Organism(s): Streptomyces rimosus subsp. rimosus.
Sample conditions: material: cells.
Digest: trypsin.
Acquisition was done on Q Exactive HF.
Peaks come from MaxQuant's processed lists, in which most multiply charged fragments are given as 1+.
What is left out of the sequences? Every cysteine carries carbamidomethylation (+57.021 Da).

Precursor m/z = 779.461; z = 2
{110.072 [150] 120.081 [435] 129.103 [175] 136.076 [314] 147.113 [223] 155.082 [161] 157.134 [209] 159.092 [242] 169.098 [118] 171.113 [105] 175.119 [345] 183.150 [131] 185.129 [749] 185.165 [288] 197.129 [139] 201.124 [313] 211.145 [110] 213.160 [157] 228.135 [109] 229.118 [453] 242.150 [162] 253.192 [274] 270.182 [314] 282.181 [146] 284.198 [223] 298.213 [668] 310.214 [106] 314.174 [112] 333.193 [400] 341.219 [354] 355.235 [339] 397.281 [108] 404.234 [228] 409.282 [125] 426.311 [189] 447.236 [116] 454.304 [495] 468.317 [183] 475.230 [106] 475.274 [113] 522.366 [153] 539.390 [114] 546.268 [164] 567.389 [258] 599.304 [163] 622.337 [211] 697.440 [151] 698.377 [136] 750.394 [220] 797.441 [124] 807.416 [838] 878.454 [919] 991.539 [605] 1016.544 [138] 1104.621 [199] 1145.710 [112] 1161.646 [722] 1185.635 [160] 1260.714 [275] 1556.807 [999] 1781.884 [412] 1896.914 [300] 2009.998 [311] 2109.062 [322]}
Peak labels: 147.11 -> y1, 333.19 -> y2, 404.23 -> y3, 622.34 -> y5, 750.39 -> y7, 807.42 -> y8, 878.45 -> y9, 991.54 -> y10, 1104.62 -> y11, 1161.65 -> y12, 1260.71 -> y13, 185.13 -> b2, 298.21 -> b3, 397.28 -> b4, 454.30 -> b5, 567.39 -> b6, 129.10 -> y1-18, 157.13 -> a2, 426.31 -> a5, 539.39 -> a6, 171.11 -> internal-GL, 185.17 -> internal-IV-28, 213.16 -> internal-IV, 242.15 -> internal-LAG, 270.18 -> internal-IVG, 284.20 -> internal-AIV, 341.22 -> internal-AIVG, 355.24 -> internal-GLLA, 120.08 -> imm F, 159.09 -> imm W
Suggested sequence: LAIVGLLAGGAFAAWK
How sure: confident
Other candidates: nothing close
Modified residues: none; Calculated monoisotopic mass: 1556.9079 Da; Share of listed intensity explained: 59%; Protein match: Transcriptional regulator (SRIMR7_19790, A0ABY3Z3Q5); Observed mass: 1556.907 Da; Residues whose order the peaks leave open: L1-A2, G10-A11, F12-A13